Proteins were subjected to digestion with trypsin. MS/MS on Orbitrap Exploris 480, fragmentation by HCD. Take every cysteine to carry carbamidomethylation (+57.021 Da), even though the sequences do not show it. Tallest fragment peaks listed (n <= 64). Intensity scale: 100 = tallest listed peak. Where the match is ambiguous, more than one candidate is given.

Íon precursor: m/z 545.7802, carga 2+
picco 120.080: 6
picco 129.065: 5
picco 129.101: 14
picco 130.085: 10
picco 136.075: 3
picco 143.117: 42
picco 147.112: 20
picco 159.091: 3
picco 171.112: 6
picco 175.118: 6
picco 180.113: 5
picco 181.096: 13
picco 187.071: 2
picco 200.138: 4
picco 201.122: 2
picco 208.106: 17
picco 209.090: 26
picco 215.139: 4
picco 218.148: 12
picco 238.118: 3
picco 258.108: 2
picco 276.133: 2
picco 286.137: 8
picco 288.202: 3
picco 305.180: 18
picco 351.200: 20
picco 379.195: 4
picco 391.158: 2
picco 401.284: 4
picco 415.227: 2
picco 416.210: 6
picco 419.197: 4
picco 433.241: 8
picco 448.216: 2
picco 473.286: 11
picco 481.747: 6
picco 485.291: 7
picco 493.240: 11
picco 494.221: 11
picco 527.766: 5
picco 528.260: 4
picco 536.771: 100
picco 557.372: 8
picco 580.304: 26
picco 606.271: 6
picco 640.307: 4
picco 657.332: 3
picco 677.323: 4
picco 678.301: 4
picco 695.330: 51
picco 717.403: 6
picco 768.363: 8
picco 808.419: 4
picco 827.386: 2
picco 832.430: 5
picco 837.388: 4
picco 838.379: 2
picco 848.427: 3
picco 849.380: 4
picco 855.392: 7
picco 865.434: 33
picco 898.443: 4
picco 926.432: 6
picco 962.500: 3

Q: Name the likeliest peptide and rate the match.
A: QPGLDFQSAK
Match probability: 0.99
Also possible: none close

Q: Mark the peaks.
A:
120.080	immonium F
129.101	y1-18
130.085	y1-17
143.117	int GL-28
147.112	y1
171.112	int GL
200.138	y2-18
201.122	y2-17
208.106	b2-18
209.090	b2-17
218.148	y2
276.133	int FQ
286.137	int GLD
305.180	y3
379.195	b4-17
391.158	int DFQ
415.227	y4-18
416.210	y4-17
433.241	y4
481.747	y9^2
493.240	b5-18
494.221	b5-17
536.771	precursor-18^2
580.304	y5
640.307	b6-18
677.323	y6-18
678.301	y6-17
695.330	y6
768.363	b7-18
808.419	y7
855.392	b8-18
865.434	y8
926.432	b9-18